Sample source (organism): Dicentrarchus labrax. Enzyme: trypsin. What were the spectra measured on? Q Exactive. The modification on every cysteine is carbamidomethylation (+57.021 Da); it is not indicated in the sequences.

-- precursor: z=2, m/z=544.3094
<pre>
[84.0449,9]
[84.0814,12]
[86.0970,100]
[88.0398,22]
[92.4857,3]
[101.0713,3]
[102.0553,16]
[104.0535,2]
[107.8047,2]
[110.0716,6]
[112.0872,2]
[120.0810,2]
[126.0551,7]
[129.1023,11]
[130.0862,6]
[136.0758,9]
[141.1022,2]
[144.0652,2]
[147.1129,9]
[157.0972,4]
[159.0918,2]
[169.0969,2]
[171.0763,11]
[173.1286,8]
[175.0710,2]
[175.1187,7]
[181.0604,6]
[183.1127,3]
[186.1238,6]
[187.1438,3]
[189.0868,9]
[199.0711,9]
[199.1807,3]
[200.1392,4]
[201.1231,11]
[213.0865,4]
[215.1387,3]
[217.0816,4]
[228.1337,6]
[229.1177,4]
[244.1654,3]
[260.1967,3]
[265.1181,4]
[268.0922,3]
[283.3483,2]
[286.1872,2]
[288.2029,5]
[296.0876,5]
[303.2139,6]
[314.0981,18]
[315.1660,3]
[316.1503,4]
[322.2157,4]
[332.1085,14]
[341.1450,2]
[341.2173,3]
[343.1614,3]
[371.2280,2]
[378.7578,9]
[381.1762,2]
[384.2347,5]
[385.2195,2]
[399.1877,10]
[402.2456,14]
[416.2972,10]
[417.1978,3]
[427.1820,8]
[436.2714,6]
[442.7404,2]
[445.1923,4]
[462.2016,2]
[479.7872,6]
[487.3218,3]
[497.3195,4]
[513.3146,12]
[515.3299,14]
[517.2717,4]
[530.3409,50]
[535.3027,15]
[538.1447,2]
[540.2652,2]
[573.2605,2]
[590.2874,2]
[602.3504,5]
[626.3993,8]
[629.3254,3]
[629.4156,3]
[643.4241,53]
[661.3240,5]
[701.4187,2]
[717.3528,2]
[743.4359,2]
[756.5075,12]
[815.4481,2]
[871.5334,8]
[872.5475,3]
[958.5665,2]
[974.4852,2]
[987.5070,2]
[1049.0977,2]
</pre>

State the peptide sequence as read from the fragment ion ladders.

Precursor: m/z 544.3094; charge: 2+; neutral mass: 1086.604 Da.

y ladder as read from the C-terminus, with water plus a proton (19.018) as the base:
y1 147.1129: +128.0951 = K
y2 303.2139: +156.1010 = R
y3 416.2972: +113.0833 = L/I
y4 530.3409: +114.0437 = N
y5 643.4241: +113.0832 = L/I
y6 756.5075: +113.0834 = L/I
y7 871.5334: +115.0259 = D
y8 958.5665: +87.0331 = S
MH+ exceeds the last y ion by 129.05, corresponding to E

In the b series, reading runs from the N-terminus and begins at a proton (1.007):
b2 217.0816: +216.0743 = a gap that may be D + T, or E + S (this step gives no order)
b3 332.1085: +115.0269 = D
b4 445.1923: +113.0838 = L/I

Match = ESDLLNLRK, mass (calc.) = 1086.603 Da. The mass differences alone cannot distinguish L from I.

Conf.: confident
Fragment matches: 84.0449 -> imm. E-H2O | 84.0814 -> imm. K-NH3 | 86.0970 -> imm. L/I | 88.0398 -> imm. D | 102.0553 -> a1 | 112.0872 -> imm. R-NH3 | 129.1023 -> y1-H2O | 130.0862 -> y1-NH3 | 147.1129 -> y1 | 189.0868 -> a2 | 199.0711 -> b2-H2O | 200.1392 -> int(LN-CO) | 201.1231 -> int(DL-CO) | 217.0816 -> b2 | 228.1337 -> int(LN) | 229.1177 -> int(DL) | 286.1872 -> y2-NH3 | 303.2139 -> y2 | 314.0981 -> b3-H2O | 316.1503 -> int(SDL) | 322.2157 -> y5++ | 332.1085 -> b3 | 341.2173 -> int(LLN) | 378.7578 -> y6++ | 384.2347 -> int(NLR) | 416.2972 -> y3 | 417.1978 -> a4 | 427.1820 -> b4-H2O | 436.2714 -> y7++ | 445.1923 -> b4 | 479.7872 -> y8++ | 497.3195 -> int(LNLR) | 513.3146 -> y4-NH3 | 530.3409 -> y4 | 535.3027 -> precursor-H2O++ | 540.2652 -> b5-H2O | 626.3993 -> y5-NH3 | 643.4241 -> y5 | 756.5075 -> y6 | 871.5334 -> y7 | 958.5665 -> y8
Another precursor seems to contribute: VGDNVDVQIK (2+), giving 157.0972 -> b2 | 260.1967 -> y2 | 487.3218 -> y4 | 602.3504 -> y5 | 701.4187 -> y6 | 987.5070 -> y9